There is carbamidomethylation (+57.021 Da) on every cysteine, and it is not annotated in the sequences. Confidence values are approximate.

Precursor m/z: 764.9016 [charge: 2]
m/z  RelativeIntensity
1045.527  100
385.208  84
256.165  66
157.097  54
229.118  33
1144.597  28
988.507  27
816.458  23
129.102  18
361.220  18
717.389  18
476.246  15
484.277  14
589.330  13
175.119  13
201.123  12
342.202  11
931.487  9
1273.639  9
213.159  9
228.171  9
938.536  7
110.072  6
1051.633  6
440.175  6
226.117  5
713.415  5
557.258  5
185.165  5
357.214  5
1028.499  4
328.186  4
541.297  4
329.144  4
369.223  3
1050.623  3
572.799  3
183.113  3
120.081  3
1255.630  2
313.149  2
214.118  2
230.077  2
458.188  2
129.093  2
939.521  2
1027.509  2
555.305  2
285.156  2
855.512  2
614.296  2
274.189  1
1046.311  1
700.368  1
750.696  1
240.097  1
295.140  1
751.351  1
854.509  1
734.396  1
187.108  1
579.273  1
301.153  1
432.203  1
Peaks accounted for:
1045.527 y(10)
385.208 b(3)
256.165 b(2)
157.097 b(1)
229.118 int VE
1144.597 y(11)
988.507 y(9)
816.458 y(7)
129.102 a(1)
361.220 y(3)
717.389 y(6)
476.246 y(4)
484.277 b(4)
589.330 y(5)
175.119 y(1)
201.123 int VE-28
931.487 y(8)
1273.639 y(12)
228.171 a(2)
357.214 a(3)
1028.499 y(10)-17
328.186 int VEV
541.297 b(5)
329.144 int VGGD
572.799 y(11)^2
214.118 int VGG
230.077 int GGD
1027.509 y(10)-18
274.189 y(2)
700.368 y(6)-17
187.108 int SV
Top candidate: [Carbamyl]-LVEVGGDVQLDSVR (very strong)
PTMs: carbamylation on the N-terminus
Chemical formula: C64H109N19O24
Calculated monoisotopic mass: 1527.7893 Da
Error: -0.4 ppm
Matched intensity: 85%
Bonds covered: 13 of 13
Residues the ladder does not order: none

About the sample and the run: Derived from Homo sapiens. Proteins were cut into peptides with trypsin. Tandem mass spectra were obtained by HCD.